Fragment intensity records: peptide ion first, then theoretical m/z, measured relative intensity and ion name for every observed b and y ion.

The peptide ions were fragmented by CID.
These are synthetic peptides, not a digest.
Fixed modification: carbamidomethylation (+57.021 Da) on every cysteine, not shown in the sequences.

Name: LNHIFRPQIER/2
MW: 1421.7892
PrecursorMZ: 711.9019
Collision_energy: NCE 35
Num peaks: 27
228.134 9 b2
304.162 82 y2
313.176 20 b5++
365.193 456 b3
391.227 14 b6++
417.246 58 y3
439.753 16 b7++
473.267 30 y7++
478.277 202 b4
503.783 98 b8++
529.809 65 y8++
545.304 39 y4
560.325 32 b9++
598.338 288 y9++
624.846 231 b10++
625.346 260 b5
642.357 707 y5
655.360 79 y10++
781.447 495 b6
798.458 22 y6
878.500 33 b7
945.526 72 y7
1006.558 73 b8
1058.611 35 y8
1119.642 103 b9
1248.685 999 b10
1309.712 3 y10

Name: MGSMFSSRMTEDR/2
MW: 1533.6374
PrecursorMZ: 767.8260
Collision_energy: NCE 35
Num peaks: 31
276.101 81 b3
290.146 414 y2
404.193 9 y6++
407.142 20 b4
419.188 45 y3
447.709 22 y7++
491.225 45 y8++
508.212 23 b9++
520.236 100 y4
554.210 29 b5
558.735 20 b10++
564.759 53 y9++
623.257 35 b11++
630.279 58 y10++
641.242 18 b6
651.277 205 y5
673.795 85 y11++
680.770 44 b12++
702.306 66 y12++
728.274 54 b7
807.378 61 y6
884.375 136 b8
894.410 9 y7
981.442 22 y8
1015.416 58 b9
1116.464 59 b10
1128.510 4 y9
1245.506 867 b11
1259.551 6 y10
1360.533 999 b12
1403.604 2 y12

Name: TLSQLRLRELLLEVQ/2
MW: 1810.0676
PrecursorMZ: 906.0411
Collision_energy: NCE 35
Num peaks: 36
302.171 2 b3
375.187 3 y3
430.230 4 b4
484.804 21 b8++
488.271 8 y4
500.295 1 y8++
543.314 2 b5
549.325 41 b9++
556.837 13 y9++
601.356 5 y5
605.867 34 b10++
662.409 58 b11++
691.430 19 y11++
699.415 40 b6
714.440 14 y6
718.951 136 b12++
755.459 14 y12++
783.472 748 b13++
798.975 38 y13++
812.499 17 b7
833.007 999 b14++
843.482 18 y7
855.517 24 y14++
968.600 43 b8
999.583 24 y8
1097.643 28 b9
1112.667 52 y9
1210.727 36 b10
1268.769 5 y10
1323.811 7 b11
1381.853 2 y11
1436.895 5 b12
1509.911 3 y12
1565.937 23 b13
1596.943 1 y13
1665.006 31 b14